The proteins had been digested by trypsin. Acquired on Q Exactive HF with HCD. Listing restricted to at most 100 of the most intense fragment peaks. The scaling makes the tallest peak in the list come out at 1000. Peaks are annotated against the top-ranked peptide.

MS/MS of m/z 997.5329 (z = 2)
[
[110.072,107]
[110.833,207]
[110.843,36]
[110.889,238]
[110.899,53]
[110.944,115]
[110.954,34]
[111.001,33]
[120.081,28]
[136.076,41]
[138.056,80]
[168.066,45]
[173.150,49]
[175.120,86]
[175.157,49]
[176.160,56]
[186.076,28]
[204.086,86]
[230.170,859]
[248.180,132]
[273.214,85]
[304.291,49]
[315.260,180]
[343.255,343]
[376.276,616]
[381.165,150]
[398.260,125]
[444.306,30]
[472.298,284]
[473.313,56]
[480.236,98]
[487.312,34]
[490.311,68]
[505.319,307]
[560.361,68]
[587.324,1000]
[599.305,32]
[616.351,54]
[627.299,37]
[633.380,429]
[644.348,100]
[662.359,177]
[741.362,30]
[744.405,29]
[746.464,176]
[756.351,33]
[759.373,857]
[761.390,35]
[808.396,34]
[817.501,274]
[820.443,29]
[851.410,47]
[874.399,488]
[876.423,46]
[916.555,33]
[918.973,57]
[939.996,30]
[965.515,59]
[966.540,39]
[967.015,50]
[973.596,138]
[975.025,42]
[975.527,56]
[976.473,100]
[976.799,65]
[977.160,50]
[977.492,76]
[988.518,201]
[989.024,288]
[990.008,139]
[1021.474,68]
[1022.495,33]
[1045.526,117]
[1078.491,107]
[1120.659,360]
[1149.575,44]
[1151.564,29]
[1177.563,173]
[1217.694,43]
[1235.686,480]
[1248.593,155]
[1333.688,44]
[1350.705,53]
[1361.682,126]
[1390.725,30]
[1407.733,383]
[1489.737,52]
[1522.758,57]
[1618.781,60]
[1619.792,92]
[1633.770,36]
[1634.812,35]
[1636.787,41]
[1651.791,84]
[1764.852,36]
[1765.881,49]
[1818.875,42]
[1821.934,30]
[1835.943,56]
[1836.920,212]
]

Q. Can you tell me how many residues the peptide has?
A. Its length is 14 residues.

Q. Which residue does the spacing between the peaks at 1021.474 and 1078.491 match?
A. For a gap of 57.017, the match is glycine (G), with residue mass 57.021.

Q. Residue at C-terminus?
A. K, that is, lysine.

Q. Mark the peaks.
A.
b3: 587.324
intact tag: 230.170
b5: 759.373
y1: 376.276
b6: 874.399
y9: 1235.686
y3: 633.380
y11: 1407.733
y8: 1120.659
b1: 343.255
y2: 505.319
parent-NH3++: 989.024
b2: 472.298
y5: 817.501
parent-H2O++: 988.518
a1: 315.260
y4: 746.464
b9: 1177.563
b10: 1248.593
y7: 973.596
b11: 1361.682
b8: 1078.491
b4: 644.348
b13 isotope: 1619.792
y13: 1651.791
b7: 1021.474
b13: 1618.781
y12: 1522.758
y3-NH3: 616.351
y10: 1350.705
b12: 1489.737
y10-NH3: 1333.688
y2-H2O: 487.312
b5-H2O: 741.362
a2: 444.306
imm(F): 120.081

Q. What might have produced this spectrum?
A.
#1 (+229.16)-IEDGN(+0.98)DFGVAIQEK(+229.16) | 0.99

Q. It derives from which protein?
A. Proteasome activator complex subunit 2 (Psme2, Q63798), residues 131 to 144 (other genes whose proteins hold it: 1).